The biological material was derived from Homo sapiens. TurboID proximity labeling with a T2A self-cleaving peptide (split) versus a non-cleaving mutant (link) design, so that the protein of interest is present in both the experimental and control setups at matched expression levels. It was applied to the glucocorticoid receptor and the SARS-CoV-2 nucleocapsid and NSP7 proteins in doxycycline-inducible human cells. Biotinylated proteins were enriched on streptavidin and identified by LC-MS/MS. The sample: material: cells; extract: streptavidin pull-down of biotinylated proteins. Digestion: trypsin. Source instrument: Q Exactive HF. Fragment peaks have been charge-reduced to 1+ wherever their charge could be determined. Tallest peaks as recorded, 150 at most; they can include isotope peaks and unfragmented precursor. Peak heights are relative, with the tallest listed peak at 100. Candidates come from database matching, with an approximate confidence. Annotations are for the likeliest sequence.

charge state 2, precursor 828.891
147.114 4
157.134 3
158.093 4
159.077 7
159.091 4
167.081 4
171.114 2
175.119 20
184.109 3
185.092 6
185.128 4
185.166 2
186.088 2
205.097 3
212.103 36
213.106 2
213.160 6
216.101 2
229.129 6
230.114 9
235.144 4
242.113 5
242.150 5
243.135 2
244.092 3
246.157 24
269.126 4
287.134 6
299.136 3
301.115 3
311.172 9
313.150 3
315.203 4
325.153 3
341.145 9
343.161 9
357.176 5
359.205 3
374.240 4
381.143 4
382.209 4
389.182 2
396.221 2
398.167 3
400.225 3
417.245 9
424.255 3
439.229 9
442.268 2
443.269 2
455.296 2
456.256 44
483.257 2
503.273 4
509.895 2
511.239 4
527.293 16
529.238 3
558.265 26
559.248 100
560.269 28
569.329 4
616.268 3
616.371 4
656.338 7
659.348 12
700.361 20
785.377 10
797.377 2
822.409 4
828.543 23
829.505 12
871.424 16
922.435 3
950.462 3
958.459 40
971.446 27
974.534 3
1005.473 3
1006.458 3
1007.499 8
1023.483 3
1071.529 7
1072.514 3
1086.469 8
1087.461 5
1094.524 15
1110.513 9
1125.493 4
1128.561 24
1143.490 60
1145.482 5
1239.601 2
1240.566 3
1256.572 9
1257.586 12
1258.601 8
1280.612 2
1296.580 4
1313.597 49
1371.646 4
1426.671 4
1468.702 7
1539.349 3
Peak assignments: 158.093 (y1-NH3), 175.119 (y1), 287.134 (y2-NH3), 417.245 (y3), 700.361 (y6), 797.377 (y7-NH3), 871.424 (y8), 958.459 (y9), 1128.561 (y11), 1239.601 (y12-H2O), 1371.646 (y13), 1468.702 (y14)
What it could be: {"TSPNEGLSGNPADLER": "secure"}
Modified residues: none
Elemental formula: C67H109N21O28
Matched intensity: 16%
Backbone bonds with an ion: 8 of 15
Species: Homo sapiens
Precursor neutral mass: 1655.767 Da
Residues whose order the peaks leave open: T1-S2, N4-E5, G6-L7, G9-N10, P11-D13, L14-E15
Probable second peptide in the scan: ASALGLGDGEEEAPPSR [z=2] - 159.077 (b2), 230.114 (b3), 359.205 (y3), 456.256 (y4), 527.293 (y5), 656.338 (y6), 785.377 (y7), 971.446 (y9), 1086.469 (y10), 1143.490 (y11), 1256.572 (y12), 1313.597 (y13), 1426.671 (y14)